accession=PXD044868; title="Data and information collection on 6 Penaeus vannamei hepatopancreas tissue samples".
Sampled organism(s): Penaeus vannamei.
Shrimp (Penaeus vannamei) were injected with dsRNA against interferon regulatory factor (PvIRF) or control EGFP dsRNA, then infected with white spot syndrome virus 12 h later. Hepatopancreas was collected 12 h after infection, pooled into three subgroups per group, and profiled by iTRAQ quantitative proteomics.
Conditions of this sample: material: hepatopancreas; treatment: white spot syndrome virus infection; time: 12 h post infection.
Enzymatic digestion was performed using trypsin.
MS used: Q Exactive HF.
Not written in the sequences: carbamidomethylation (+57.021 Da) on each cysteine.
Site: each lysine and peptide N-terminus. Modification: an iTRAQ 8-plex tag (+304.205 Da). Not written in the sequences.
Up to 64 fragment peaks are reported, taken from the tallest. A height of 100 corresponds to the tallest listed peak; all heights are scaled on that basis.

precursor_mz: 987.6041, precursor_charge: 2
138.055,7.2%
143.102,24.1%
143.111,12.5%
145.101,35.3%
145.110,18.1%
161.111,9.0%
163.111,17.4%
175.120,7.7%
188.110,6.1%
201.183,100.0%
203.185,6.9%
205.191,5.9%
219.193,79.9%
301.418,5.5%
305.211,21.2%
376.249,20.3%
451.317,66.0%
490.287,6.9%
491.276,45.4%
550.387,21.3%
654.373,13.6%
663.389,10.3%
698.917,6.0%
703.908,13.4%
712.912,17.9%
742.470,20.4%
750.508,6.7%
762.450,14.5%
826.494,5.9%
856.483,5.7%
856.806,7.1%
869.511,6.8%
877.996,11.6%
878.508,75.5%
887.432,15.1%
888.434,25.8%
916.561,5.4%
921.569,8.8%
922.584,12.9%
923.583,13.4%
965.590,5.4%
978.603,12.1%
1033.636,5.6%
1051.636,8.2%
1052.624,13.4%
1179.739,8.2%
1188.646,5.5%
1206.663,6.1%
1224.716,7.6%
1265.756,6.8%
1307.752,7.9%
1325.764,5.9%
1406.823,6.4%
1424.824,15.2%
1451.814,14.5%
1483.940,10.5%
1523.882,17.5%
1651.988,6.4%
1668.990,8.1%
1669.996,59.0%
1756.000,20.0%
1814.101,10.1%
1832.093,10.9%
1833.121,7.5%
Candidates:
#1 ADKETATVVK | confident, 99%
Elemental formula: C66[13C]21H152N21[15N]3O26; Explained intensity: 37%; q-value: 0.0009; Measured neutral mass: 1973.194 Da; Stretches of unproven order: T5-A6
Labelled peaks: 451.317 y1, 550.387 y2, 750.508 y4, 922.584 y6, 1051.636 y7, 1483.940 y8, 742.470 y8^2+, 376.249 b1, 491.276 b2, 923.583 b3, 1052.624 b4, 1224.716 b6, 1325.764 b7, 663.389 b7^2+, 1424.824 b8, 712.912 b8^2+, 1523.882 b9, 762.450 b9^2+, 1033.636 y7-H2O, 1307.752 b7-H2O, 654.373 b7-H2O^2+, 1406.823 b8-H2O, 703.908 b8-H2O^2+, 978.603 p-H2O^2+, 305.211 cleaved tag